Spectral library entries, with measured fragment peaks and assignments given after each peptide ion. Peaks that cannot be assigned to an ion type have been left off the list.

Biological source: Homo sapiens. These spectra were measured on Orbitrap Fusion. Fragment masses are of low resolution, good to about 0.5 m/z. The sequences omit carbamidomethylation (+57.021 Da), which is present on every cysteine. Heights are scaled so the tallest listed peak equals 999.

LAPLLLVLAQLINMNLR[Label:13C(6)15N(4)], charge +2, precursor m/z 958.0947
    m/z 1195.6 I 999 (y10)
    m/z 1082.5 I 844 (y9)
    m/z 1294.7 I 583 (y11)
    m/z 1011.6 I 483 (y8)
    m/z 1196.6 I 447 (y10 isotope)
    m/z 185.1 I 444 (y1 or b2)
    m/z 1083.6 I 390 (y9 isotope)
    m/z 508.3 I 375 (b5)
    m/z 657.3 I 375 (y5)
    m/z 1407.8 I 374 (y12)
    m/z 1295.7 I 348 (y11 isotope)
    m/z 883.5 I 321 (y7)
    m/z 480.3 I 296 (a5)
    m/z 282.1 I 261 (b3)
    m/z 1408.7 I 261 (y12 isotope)
    m/z 770.5 I 260 (y6)
    m/z 621.5 I 244 (b6)
    m/z 367.2 I 218 (a4)
    m/z 395.2 I 208 (b4)
    m/z 720.5 I 202 (b7)
    m/z 298.1 I 196 (y2)
    m/z 543.2 I 192 (y4)
    m/z 1012.4 I 192 (y8 isotope)
    m/z 1520.8 I 174 (y13)
    m/z 833.4 I 170 (b8)
    m/z 1065.5 I 169 (y9-NH3)
    m/z 1064.5 I 166 (y9-H2O)
Match confidence: 0.99

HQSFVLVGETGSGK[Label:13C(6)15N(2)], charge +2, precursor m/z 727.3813
    m/z 266.1 I 999 (b2)
    m/z 643.3 I 826 (y7)
    m/z 155.1 I 759 (y1)
    m/z 249.1 I 698 (b2-NH3)
    m/z 1188.6 I 686 (y12)
    m/z 855.5 I 477 (y9)
    m/z 457.2 I 450 (y5)
    m/z 1189.6 I 443 (y12 isotope)
    m/z 742.4 I 415 (y8)
    m/z 137.1 I 324 (y1-H2O)
    m/z 212.1 I 308 (y2)
    m/z 356.2 I 303 (y4)
    m/z 299.1 I 235 (y3)
    m/z 1101.5 I 228 (y11)
    m/z 954.5 I 220 (y10)
    m/z 718.5 I 220 (parent-H2O++)
    m/z 599.3 I 217 (b5)
    m/z 712.4 I 201 (b6)
    m/z 248.1 I 186 (b2-H2O)
    m/z 644.3 I 185 (y7 isotope)
    m/z 856.5 I 171 (y9 isotope)
    m/z 1316.7 I 161 (y13)
    m/z 743.4 I 152 (y8 isotope)
    m/z 500.3 I 146 (b4)
    m/z 353.2 I 145 (b3)
    m/z 811.4 I 138 (b7)
    m/z 1317.6 I 137 (y13 isotope)
    m/z 586.3 I 134 (y6)
    m/z 955.5 I 131 (y10 isotope)
    m/z 1299.6 I 131 (b13)
    m/z 1102.6 I 120 (y11 isotope)
    m/z 1170.6 I 110 (y12-H2O)
    m/z 482.2 I 108 (b4-H2O)
    m/z 194.1 I 92 (y2-H2O)
    m/z 1300.6 I 92 (b13 isotope)
    m/z 684.4 I 85 (a6)
    m/z 713.3 I 84 (b6 isotope)
    m/z 812.4 I 82 (b7 isotope)
    m/z 625.3 I 81 (y7-H2O)
    m/z 571.3 I 79 (a5)
    m/z 458.1 I 79 (y5 isotope)
    m/z 472.3 I 77 (a4)
    m/z 997.5 I 75 (b9)
Match confidence: 0.99

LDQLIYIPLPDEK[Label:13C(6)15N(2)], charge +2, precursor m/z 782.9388
    m/z 496.3 I 999 (y4)
    m/z 706.4 I 984 (y6)
    m/z 357.2 I 692 (b3)
    m/z 982.5 I 335 (y8)
    m/z 470.3 I 274 (b4)
    m/z 707.3 I 273 (y6 isotope)
    m/z 819.4 I 206 (y7)
    m/z 1095.6 I 205 (y9)
    m/z 284.2 I 172 (y2)
    m/z 983.5 I 168 (y8 isotope)
    m/z 497.2 I 147 (y4 isotope)
    m/z 229.2 I 131 (b2)
    m/z 358.2 I 125 (b3 isotope)
    m/z 1096.6 I 112 (y9 isotope)
    m/z 442.3 I 97 (a4)
    m/z 266.2 I 81 (y2-H2O)
    m/z 211.2 I 79 (b2-H2O)
    m/z 478.3 I 79 (y4-H2O)
    m/z 820.4 I 72 (y7 isotope)
    m/z 1208.6 I 70 (y10)
    m/z 136.1 I 67 (imm Y)
    m/z 609.4 I 65 (y5)
    m/z 471.3 I 63 (b4 isotope)
    m/z 583.3 I 58 (b5)
    m/z 340.2 I 56 (b3-NH3)
    m/z 1209.7 I 50 (y10 isotope)
    m/z 201.2 I 42 (a2)
    m/z 746.4 I 41 (b6)
    m/z 399.2 I 41 (y3)
    m/z 329.3 I 38 (a3)
    m/z 688.4 I 37 (y6-H2O)
    m/z 555.4 I 35 (a5)
    m/z 453.2 I 34 (b4-NH3)
    m/z 452.2 I 32 (b4-H2O)
Match confidence: 0.99